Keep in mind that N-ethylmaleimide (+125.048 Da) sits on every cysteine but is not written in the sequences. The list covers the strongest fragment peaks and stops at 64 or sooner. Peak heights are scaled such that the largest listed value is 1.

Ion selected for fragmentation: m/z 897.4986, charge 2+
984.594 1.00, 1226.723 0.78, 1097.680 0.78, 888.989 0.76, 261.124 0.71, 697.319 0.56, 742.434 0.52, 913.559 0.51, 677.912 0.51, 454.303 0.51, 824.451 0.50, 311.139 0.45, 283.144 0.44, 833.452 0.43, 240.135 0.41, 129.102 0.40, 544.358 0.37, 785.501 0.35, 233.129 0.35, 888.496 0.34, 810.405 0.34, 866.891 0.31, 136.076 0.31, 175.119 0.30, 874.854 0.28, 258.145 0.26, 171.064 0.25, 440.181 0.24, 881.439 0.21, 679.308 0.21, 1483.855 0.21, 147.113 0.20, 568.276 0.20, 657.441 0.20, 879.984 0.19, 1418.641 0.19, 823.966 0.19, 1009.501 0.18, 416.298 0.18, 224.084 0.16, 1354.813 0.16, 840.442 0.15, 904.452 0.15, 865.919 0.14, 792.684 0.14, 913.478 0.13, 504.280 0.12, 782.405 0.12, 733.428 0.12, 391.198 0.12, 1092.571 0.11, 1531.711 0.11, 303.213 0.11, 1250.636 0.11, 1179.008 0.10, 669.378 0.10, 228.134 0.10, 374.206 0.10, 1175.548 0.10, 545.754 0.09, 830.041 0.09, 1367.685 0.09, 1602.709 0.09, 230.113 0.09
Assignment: FYEKEIAQQLQLRK
Reliability: 99%
Modified residues: none; Formula: C82H132N22O23; Cleavages seen: 13 of 13; Order taken from the database: none
Peak identities: 129.102 [y1-H2O] | 136.076 [imm(Y)] | 147.113 [y1] | 240.135 [internal EK-H2O] | 258.145 [internal EK] | 283.144 [a2] | 303.213 [y2] | 311.139 [b2] | 416.298 [y3] | 440.181 [b3] | 544.358 [y4] | 568.276 [b4] | 657.441 [y5] | 677.912 [y11(2+)] | 679.308 [b5-H2O] | 697.319 [b5] | 733.428 [y12-H2O(2+)] | 742.434 [y12(2+)] | 782.405 [a6] | 785.501 [y6] | 810.405 [b6] | 823.966 [y13(2+)] | 824.451 [b13(2+)] | 881.439 [b7] | 888.496 [p-H2O(2+)] | 888.989 [p-NH3(2+)] | 913.559 [y7] | 984.594 [y8] | 1009.501 [b8] | 1097.680 [y9] | 1226.723 [y10] | 1250.636 [b10] | 1354.813 [y11] | 1483.855 [y12]

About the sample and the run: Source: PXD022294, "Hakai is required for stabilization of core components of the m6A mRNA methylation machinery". The sample derives from Drosophila melanogaster. The study asks how the E3 ubiquitin ligase Hakai contributes to the m6A mRNA methyltransferase complex in Drosophila S2R+ cells. Proteome analyses compared Hakai-depleted cells with lacZ dsRNA control cells using SILAC forward and reverse label swaps, and label-free proteomes were acquired for control knockdowns. Conditions of this sample: strain: S2R+; material: cells; genotype: control knockdown (lacZ dsRNA). Proteolysis: trypsin. Fragmentation was carried out by HCD, with Q Exactive Plus as the instrument.